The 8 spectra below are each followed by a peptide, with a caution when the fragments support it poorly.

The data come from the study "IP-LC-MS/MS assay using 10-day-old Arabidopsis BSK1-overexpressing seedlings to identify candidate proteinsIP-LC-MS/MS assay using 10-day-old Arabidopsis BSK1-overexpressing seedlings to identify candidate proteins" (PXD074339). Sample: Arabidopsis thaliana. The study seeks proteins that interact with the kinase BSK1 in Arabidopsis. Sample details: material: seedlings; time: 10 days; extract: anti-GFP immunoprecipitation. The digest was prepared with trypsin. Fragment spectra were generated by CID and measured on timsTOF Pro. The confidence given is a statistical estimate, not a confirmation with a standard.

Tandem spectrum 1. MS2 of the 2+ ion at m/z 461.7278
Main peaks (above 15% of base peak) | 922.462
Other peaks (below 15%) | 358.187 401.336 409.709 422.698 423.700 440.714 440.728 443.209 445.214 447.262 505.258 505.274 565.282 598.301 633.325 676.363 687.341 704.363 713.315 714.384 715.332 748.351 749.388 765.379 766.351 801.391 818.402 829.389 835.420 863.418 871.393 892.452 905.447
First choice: SNRFQDR
Confidence: likely, 65%
Alternative assignments: anything else (unlikely, 35%)
Ions assigned: 358.187 -> b3, 409.709 -> y6-NH3++, 505.258 -> b4, 565.282 -> y4, 633.325 -> b5, 704.363 -> y5-NH3, 748.351 -> b6, 818.402 -> y6-NH3, 835.420 -> y6, 922.462 -> p

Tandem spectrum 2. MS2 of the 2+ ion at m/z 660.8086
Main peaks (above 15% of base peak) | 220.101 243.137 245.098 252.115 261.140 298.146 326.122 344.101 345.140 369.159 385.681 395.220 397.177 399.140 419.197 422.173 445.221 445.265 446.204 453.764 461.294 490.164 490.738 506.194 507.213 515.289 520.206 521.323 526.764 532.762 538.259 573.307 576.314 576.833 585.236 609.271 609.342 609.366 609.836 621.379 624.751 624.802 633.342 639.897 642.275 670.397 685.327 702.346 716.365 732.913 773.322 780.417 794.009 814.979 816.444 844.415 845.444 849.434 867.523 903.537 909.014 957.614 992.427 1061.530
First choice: NFDELEGAPSNK
Confidence: possible, 55%
Alternative assignments: anything else (possible, 45%)
Ions assigned: 506.194 -> b4, 573.307 -> y6, 685.327 -> y7-NH3, 702.346 -> y7

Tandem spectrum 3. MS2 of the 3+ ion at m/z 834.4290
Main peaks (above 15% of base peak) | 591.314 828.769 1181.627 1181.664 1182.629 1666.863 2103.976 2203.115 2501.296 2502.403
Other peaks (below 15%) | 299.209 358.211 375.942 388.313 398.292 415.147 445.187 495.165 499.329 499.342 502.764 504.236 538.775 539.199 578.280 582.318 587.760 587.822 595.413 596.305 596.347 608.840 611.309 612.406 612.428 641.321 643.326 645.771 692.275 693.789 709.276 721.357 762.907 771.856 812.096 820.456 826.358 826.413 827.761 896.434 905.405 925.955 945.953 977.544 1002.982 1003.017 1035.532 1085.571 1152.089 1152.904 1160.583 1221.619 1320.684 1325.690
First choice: no confident match

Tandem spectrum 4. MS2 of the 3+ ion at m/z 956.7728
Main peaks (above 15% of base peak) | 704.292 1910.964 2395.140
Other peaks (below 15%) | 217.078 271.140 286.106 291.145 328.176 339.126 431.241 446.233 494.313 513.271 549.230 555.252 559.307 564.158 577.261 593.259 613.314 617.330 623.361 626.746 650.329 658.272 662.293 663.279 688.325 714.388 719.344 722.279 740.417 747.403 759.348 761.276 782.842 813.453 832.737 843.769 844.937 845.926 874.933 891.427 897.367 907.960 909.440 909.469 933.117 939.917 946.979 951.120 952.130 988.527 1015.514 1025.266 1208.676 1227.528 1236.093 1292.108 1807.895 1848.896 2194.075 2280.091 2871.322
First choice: unidentified

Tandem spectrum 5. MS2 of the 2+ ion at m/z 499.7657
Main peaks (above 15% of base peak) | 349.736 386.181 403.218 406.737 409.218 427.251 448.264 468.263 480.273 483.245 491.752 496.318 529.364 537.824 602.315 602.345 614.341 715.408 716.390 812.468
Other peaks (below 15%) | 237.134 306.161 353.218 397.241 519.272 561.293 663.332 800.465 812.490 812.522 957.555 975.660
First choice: WPLAQPMR
Confidence: possible, 45%
Alternative assignments: anything else (possible, 55%)
Ions assigned: 306.161 -> y2, 386.181 -> y3-NH3, 403.218 -> y3, 468.263 -> b4, 602.315 -> y5

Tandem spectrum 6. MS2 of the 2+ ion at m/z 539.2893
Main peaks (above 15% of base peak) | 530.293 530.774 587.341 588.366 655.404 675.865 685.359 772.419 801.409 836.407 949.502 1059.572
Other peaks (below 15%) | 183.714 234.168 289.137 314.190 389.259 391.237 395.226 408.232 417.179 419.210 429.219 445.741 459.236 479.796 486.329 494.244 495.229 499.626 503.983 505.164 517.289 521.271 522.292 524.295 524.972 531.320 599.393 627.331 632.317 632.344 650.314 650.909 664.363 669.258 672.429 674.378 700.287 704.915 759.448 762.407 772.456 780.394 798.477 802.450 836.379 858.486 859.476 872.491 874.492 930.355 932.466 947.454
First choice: KLWETIC(cam)K
Confidence: possible, 50%
Alternative assignments: anything else (possible, 50%)
Ions assigned: 417.179 -> internal WET, 521.271 -> y4, 530.293 -> p-H2O++, 530.774 -> p-NH3++, 632.317 -> y5-H2O, 650.314 -> y5, 836.407 -> y6, 932.466 -> y7-NH3

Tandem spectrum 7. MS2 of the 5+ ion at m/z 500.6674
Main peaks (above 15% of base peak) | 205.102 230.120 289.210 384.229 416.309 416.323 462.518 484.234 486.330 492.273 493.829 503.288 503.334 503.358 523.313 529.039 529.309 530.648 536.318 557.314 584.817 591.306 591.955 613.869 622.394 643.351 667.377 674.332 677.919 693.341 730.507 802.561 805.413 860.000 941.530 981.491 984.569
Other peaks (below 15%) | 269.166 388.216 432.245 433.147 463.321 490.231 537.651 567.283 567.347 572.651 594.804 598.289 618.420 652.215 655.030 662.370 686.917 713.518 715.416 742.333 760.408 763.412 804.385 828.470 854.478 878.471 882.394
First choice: unknown

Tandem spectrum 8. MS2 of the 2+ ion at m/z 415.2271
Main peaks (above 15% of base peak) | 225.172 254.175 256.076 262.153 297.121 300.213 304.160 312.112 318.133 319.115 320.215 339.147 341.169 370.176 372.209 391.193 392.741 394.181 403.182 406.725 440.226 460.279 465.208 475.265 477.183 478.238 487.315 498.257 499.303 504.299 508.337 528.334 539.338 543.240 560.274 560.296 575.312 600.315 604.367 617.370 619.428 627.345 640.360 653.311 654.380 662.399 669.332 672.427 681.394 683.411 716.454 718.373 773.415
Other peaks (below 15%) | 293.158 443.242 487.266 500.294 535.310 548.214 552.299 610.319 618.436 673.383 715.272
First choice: no confident match